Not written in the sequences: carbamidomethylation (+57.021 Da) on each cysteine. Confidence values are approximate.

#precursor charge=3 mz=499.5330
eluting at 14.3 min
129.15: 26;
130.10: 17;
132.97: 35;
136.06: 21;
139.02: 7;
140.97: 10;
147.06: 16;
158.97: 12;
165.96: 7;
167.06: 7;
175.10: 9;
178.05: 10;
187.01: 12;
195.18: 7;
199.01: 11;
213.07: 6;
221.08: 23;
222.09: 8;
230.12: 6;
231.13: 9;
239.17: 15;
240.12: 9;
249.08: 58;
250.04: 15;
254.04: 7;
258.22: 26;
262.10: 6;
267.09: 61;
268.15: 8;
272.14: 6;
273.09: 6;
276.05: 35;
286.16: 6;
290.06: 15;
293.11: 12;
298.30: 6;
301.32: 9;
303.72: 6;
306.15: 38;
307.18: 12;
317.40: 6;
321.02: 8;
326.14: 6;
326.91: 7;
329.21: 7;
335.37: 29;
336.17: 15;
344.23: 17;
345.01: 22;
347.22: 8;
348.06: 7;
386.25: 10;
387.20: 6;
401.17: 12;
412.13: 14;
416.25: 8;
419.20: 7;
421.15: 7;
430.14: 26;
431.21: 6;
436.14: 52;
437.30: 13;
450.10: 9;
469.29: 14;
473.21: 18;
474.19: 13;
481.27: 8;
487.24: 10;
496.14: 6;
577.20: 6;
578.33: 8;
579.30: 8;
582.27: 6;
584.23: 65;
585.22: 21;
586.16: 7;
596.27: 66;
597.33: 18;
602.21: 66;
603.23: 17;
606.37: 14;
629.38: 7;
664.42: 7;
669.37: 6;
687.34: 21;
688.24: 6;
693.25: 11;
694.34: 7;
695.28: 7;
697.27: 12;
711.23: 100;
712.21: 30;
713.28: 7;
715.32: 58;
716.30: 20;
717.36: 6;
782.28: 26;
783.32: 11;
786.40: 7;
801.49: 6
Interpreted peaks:
147.06	y1 +K
276.05	y2 +E
436.14	y3 +C
596.27	y4 +C
711.23	y5 +D
782.28	y6 +A
267.09	b2 +EH
430.14	b3 +Y
487.24	b4 +G
602.21	b5 +D
715.32	b6 +L
786.40	b7 +A
693.25	y5-H2O
249.08	b2-H2O
412.13	b3-H2O
584.23	b5-H2O
697.27	b6-H2O
136.06	Y immonium
431.21	b3+i
437.30	y3+i
585.22	b5-H2O+i
597.33	y4+i
603.23	b5+i
712.21	y5+i
716.30	b6+i
783.32	y6+i
Call: EHYGDLADCCEK (0.99)
Formula: C60H89N17O24S2; Monoisotopic mass: 1495.5708 Da; Precursor error: +4.3 ppm; Backbone bonds with an ion: 10 of 11; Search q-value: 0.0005; Measured neutral mass: 1495.577 Da

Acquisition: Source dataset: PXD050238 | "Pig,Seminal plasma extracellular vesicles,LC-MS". The sample was prepared from Sus scrofa domesticus. Enzyme used for proteolysis: trypsin. The instrument was Orbitrap Fusion, and the fragmentation method was HCD. Low-resolution MS/MS; allow 0.5 m/z on fragment masses.